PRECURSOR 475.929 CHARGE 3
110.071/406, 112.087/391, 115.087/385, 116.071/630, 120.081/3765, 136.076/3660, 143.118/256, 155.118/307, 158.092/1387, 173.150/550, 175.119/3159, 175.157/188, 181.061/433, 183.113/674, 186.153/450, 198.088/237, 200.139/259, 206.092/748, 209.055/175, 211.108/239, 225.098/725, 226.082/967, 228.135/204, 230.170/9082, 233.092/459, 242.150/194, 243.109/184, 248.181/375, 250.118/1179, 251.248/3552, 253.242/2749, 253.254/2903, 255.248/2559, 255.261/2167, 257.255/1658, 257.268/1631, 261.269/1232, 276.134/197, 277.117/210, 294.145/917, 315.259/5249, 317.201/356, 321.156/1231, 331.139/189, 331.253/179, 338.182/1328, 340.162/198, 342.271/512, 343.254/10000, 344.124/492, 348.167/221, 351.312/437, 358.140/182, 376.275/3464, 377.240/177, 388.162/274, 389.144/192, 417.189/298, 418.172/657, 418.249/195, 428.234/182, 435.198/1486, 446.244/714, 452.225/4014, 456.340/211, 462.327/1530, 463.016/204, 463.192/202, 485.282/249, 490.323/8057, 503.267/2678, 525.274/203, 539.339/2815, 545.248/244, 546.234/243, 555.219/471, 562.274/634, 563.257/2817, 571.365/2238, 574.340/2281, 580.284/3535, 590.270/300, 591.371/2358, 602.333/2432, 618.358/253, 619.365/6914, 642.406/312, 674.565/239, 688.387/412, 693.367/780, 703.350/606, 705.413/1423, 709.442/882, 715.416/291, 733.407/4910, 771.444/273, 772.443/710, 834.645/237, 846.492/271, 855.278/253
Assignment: (+229.16)-IFENLQNYR
Match probability: 50%
Competing matches: (+229.16)-LFENLQNYR, probability 50%
Leucine and isoleucine cannot be told apart here.
Ions assigned (top candidate): {"immonium R-NH3": 112.087, "immonium F": 120.081, "immonium Y": 136.076, "y1-NH3": 158.092, "y1": 175.119, "internal NL-CO": 200.139, "internal NL": 228.135, "cleaved tag": 230.170, "internal LQ": 242.150, "internal QN": 243.109, "internal FE": 277.117, "a1": 315.259, "y2-NH3": 321.156, "y2": 338.182, "b1": 343.254, "y3-NH3": 435.198, "y3": 452.225, "a2": 462.327, "b2": 490.323, "y4-H2O": 562.274, "y4-NH3": 563.257, "y4": 580.284, "a3": 591.371, "b3": 619.365, "y5": 693.367, "a4": 705.413, "b4": 733.407, "b5": 846.492}

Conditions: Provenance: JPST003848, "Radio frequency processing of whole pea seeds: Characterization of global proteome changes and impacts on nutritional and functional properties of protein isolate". The sample under study is from Lathyrus oleraceus subsp. oleraceus. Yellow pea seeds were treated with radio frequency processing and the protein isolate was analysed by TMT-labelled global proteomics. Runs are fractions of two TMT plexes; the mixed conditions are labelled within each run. Recorded for this sample: material: seed protein isolate. Peptides were generated by digestion with trypsin. Acquisition instrument: Q Exactive.